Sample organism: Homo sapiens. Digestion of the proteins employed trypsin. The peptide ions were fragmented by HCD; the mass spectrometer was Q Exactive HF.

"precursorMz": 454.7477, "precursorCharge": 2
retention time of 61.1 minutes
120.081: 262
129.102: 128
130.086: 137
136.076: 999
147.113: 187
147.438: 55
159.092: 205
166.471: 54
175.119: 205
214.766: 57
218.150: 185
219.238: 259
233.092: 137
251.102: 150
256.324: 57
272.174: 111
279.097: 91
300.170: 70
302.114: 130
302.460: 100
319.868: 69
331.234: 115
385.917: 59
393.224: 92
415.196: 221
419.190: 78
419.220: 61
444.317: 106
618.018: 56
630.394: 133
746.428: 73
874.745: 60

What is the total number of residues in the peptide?
7 residues in total.

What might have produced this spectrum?
YDWLLAK (almost certain)

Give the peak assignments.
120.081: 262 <unassigned>
129.102: 128 <y1-H2O>
130.086: 137 <y1-NH3>
136.076: 999 <Imm-Y>
147.113: 187 <y1>
147.438: 55 <unassigned>
159.092: 205 <Imm-W>
166.471: 54 <unassigned>
175.119: 205 <unassigned>
214.766: 57 <unassigned>
218.150: 185 <y2>
219.238: 259 <unassigned>
233.092: 137 <unassigned>
251.102: 150 <a2>
256.324: 57 <unassigned>
272.174: 111 <int(WL-CO)>
279.097: 91 <b2>
300.170: 70 <int(WL)>
302.114: 130 <int(DW)>
302.460: 100 <unassigned>
319.868: 69 <unassigned>
331.234: 115 <y3>
385.917: 59 <unassigned>
393.224: 92 <unassigned>
415.196: 221 <int(DWL)>
419.190: 78 <unassigned>
419.220: 61 <unassigned>
444.317: 106 <y4>
618.018: 56 <unassigned>
630.394: 133 <y5>
746.428: 73 <unassigned>
874.745: 60 <unassigned>